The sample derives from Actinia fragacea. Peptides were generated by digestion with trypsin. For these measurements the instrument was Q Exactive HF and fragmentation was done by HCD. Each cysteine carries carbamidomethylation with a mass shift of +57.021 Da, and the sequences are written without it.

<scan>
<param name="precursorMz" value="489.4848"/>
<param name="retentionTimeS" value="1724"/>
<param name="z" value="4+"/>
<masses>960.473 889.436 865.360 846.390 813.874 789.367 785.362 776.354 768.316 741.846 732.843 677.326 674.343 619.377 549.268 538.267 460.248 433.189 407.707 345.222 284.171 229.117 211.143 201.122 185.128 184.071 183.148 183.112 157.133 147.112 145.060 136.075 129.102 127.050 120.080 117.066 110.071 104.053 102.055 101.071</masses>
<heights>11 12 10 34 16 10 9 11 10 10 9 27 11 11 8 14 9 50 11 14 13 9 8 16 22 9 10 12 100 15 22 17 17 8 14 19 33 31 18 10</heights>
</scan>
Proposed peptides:
1. AIGSGSEGAQHALEEAYHK (99%)
PTMs: none | Molecular formula: C83H127N25O30 | Monoisotopic mass: 1953.9181 Da | Error: -4.1 ppm | Bonds covered: 11 of 18 | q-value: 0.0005 | From protein: Proteasome subunit alpha type (LOC116305451, A0A6P8IZM9) | Order not fixed by the main ion series: A1-I2, G3-S4, G8-Q10, E14-Y17
What each peak is: 147.11 = y1 | 284.17 = y2 | 776.35 = y6 | 889.44 = y7 | 960.47 = y8 | 549.27 = y9++ | 677.33 = y12++ | 741.85 = y13++ | 785.36 = y14++ | 813.87 = y15++ | 185.13 = b2 | 129.10 = y1-H2O | 732.84 = y13-H2O++ | 157.13 = a2 | 117.07 = internal GS-CO | 127.05 = internal GS-H2O | 145.06 = internal GS | 101.07 = imm. Q | 102.06 = imm. E | 110.07 = imm. H | 136.08 = imm. Y